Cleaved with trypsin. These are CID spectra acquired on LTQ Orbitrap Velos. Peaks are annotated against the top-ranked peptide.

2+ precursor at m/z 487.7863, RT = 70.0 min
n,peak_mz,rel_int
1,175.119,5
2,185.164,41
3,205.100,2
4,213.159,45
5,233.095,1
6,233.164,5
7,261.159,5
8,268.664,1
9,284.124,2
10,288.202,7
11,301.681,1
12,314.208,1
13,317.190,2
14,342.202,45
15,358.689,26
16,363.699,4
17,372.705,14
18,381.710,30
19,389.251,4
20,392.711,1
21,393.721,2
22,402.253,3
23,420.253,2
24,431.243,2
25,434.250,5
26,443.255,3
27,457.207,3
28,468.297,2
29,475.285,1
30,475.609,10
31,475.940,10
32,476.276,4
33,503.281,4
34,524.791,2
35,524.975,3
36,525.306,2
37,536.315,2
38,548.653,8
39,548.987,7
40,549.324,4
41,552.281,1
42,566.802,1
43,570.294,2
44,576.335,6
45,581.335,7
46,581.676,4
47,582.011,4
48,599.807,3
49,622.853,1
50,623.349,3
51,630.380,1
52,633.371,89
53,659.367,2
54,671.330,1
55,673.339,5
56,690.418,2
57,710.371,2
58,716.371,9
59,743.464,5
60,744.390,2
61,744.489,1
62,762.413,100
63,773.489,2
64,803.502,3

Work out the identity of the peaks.
175.119 = y1 | 288.202 = y2 | 389.251 = y3 | 536.315 = y4 | 268.664 = y4++ | 633.371 = y5 | 317.190 = y5++ | 762.413 = y6 | 381.710 = y6++ | 431.243 = y7++ | 213.159 = b2 | 342.202 = b3 | 372.705 = y6-H2O++ | 185.164 = a2 | 314.208 = a3

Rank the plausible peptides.
LVQ[+0.9840]PFTLR, secure

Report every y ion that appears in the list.
y1, y2, y3, y4, y5, y6 and y7.

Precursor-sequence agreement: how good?
The deviation from the calculated m/z of 487.7871 is -1.7 ppm.

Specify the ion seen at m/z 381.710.
m/z 381.710 is labelled y6++, which refers to the last 6 residues (QPFTLR), charge 2+.

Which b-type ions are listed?
b2 and b3.